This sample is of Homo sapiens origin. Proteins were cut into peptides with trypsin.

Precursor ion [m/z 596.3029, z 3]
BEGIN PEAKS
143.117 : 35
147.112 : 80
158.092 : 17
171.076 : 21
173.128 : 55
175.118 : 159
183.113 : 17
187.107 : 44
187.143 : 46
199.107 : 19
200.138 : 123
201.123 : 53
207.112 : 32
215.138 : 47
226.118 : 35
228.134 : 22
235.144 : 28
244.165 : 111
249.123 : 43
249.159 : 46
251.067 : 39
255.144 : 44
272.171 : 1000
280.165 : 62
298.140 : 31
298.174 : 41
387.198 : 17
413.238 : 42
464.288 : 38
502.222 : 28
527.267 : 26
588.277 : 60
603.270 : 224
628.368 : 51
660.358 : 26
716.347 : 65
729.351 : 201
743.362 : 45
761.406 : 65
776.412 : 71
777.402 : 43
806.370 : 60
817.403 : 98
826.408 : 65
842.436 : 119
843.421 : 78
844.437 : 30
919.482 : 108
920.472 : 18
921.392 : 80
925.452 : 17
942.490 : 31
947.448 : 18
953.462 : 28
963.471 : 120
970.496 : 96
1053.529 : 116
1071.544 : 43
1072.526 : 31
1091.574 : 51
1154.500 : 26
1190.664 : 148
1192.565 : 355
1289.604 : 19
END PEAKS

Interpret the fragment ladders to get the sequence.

The precursor is at m/z 596.3029, its charge is 3+, and its neutral mass is 1785.887 Da.

y ions, from the C-terminus, starting at water plus a proton (19.018):
y1 175.118: +156.100 = R
y2 272.171: +97.053 = P
y3 387.198: +115.027 = D
y4 502.222: +115.024 = a mass that would fit D
y5 603.270: +101.048 = T
y7 817.403: +214.133 = possibly L/I + T
Interval from the last y ion to the full peptide (MH+): 969.49 = a gap that this step does not resolve

Series: b; read from: N-terminus; start: a proton (1.007):
b2 228.134: +227.127 = possibly A + R, or L/I + N, or Q + V
b? 729.351: +501.217 = a gap that this step does not resolve
b? 842.436: +113.085 = L/I
b? 970.496: +128.060 = Q
b? 1071.544: +101.048 = T

Across the two ladders, b 1071.544 to the complement of y 603.270: 113.09 = L/I

Partial sequence: [gap 227.127][gap 501.217]LQTLT[gap 115.024]DPR. L is written for L/I.

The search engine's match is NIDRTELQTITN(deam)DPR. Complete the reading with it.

NI weighs 227.127, for the gap of 227.127.
DRTE weighs 501.218, for the gap of 501.217.
N(deam) weighs 115.027, for the gap of 115.024.
Total: 1785.886 Da calculated, 1785.887 Da from the precursor.

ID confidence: confident, 99%
Explained peaks:
* 158.092 = y1-NH3
* 175.118 = y1
* 187.143 = internal TI-CO
* 200.138 = a2
* 215.138 = internal TI
* 228.134 = b2
* 255.144 = y2-NH3
* 272.171 = y2
* 387.198 = y3
* 502.222 = y4
* 527.267 = b9-H2O++
* 603.270 = y5
* 729.351 = b6
* 817.403 = y7
* 842.436 = b7
* 953.462 = b8-NH3
* 970.496 = b8
* 1053.529 = b9-H2O
* 1071.544 = b9